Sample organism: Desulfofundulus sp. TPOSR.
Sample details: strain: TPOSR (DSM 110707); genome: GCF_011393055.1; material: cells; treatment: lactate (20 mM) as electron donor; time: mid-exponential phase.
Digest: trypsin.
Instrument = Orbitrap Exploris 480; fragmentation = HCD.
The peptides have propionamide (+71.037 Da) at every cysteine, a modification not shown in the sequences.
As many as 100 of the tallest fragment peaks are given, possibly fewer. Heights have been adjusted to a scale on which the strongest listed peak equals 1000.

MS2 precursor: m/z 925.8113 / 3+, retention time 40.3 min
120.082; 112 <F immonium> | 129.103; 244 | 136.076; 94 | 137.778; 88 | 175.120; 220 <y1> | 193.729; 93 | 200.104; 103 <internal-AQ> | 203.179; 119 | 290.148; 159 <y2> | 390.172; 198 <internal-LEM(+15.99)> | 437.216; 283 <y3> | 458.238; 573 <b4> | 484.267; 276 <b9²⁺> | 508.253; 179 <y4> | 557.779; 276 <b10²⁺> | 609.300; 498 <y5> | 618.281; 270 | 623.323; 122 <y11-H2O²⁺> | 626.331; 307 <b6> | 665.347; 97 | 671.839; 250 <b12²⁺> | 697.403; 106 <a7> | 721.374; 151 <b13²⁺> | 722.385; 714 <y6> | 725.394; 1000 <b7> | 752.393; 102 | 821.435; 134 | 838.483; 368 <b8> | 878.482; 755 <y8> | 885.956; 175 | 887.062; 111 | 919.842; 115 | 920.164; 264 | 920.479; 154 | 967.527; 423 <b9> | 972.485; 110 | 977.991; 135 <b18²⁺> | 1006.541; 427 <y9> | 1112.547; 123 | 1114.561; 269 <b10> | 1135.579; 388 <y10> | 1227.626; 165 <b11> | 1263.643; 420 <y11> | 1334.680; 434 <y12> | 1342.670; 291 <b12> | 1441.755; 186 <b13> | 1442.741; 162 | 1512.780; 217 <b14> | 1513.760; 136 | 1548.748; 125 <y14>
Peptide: RSVDPAVLEM(+15.99)IDVAQEQGVITAFDR (prob. 0.99)
Chemical formula: C119H195N33O41S | Calculated monoisotopic mass: 2774.3909 Da | Precursor error: +7.6 ppm | Bond coverage: 20 of 24 | Source protein: Carbon monoxide dehydrogenase (SAMN02745219_00981, A0A1M6DNC7) | Position in protein: 28-52 | Neutral mass: 2774.412 Da | Residues whose order the peaks leave open: R1-D4, P5-A6